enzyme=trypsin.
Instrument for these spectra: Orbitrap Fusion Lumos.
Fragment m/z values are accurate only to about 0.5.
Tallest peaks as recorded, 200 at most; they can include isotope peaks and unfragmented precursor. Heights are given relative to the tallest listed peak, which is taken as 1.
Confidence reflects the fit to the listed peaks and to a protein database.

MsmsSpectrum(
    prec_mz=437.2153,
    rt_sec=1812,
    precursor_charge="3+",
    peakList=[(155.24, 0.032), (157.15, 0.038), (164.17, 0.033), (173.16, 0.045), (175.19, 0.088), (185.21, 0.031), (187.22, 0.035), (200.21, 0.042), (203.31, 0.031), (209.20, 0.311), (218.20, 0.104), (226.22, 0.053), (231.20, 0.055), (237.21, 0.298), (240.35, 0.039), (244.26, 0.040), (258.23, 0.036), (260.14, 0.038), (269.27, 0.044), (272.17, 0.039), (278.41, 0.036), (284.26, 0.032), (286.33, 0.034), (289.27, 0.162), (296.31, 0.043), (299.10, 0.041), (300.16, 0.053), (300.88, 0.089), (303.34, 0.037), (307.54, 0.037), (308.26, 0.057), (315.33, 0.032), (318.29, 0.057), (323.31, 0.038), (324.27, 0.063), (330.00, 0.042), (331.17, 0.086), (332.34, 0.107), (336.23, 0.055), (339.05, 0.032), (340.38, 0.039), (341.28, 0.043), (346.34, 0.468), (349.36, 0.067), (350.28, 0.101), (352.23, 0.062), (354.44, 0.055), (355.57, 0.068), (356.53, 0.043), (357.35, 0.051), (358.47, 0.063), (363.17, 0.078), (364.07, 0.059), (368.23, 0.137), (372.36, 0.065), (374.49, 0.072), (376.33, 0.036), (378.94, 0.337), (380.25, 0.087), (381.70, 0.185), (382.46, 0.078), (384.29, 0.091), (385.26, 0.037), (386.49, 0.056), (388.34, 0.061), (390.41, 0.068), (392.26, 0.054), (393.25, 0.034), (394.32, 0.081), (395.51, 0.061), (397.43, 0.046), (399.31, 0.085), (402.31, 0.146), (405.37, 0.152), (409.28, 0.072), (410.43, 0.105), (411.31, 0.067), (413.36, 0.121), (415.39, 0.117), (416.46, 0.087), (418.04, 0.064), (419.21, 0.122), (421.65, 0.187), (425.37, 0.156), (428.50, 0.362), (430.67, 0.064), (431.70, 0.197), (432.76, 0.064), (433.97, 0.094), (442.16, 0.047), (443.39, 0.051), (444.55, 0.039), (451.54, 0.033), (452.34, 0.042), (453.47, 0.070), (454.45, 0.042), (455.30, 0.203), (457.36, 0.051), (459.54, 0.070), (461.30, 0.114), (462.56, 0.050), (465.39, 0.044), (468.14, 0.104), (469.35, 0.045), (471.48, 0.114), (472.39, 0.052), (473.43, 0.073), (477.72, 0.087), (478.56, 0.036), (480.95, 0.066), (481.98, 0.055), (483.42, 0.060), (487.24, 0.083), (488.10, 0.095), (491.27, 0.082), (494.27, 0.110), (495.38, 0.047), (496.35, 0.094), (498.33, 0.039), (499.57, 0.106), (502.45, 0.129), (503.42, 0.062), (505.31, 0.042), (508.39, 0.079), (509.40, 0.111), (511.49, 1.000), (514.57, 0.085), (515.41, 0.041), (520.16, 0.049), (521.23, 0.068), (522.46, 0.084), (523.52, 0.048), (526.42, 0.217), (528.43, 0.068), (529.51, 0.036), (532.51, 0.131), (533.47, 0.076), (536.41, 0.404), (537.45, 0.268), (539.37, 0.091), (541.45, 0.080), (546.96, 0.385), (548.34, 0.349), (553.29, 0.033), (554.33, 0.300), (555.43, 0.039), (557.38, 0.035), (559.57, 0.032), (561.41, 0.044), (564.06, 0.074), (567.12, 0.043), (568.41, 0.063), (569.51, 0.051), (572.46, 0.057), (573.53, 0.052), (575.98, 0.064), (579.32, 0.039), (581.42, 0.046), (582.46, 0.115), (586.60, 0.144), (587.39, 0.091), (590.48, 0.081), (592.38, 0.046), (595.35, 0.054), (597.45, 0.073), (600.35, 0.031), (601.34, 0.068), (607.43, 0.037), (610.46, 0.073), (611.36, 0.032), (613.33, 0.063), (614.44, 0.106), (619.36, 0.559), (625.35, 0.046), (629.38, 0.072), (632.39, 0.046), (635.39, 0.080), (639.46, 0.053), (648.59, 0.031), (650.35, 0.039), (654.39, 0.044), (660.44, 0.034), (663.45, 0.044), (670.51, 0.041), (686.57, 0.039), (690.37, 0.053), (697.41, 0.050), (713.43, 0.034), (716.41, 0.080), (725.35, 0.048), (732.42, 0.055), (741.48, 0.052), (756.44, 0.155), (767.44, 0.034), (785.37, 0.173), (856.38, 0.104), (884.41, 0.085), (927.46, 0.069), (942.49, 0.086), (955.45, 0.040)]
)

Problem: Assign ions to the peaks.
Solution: 209.20: a2, 218.20: y2, 237.21: b2, 289.27: y3, 346.34: b6++, 350.28: b3-H2O, 368.23: b3, 378.94: y8++, 381.70: b7++, 425.37: b8++, 428.50: y9++, 455.30: b4, 461.30: y5, 502.45: b10-H2O++, 511.49: b10++, 536.41: b5-H2O, 546.96: b11++, 548.34: y6, 554.33: b5, 555.43: b5 isotope, 582.46: b12++, 619.36: y7, 756.44: y8, 942.49: y10

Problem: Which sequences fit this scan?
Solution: HVMSVHASGDAAK (prob. 0.99)

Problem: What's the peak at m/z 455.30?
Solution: The ion at m/z 455.30 is b4, corresponding to the first 4 residues (HVMS), charge 1+.

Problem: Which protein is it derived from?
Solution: Band 4.1-like protein 3 isoform X1 (EPB41L3, A0A6J0TT08), residues 1173 to 1185.

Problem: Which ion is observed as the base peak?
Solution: Peak m/z 511.49 -> b10++: the first 10 residues (HVMSVHASGD), charge 2+.

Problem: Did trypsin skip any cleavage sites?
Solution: The peptide contains none.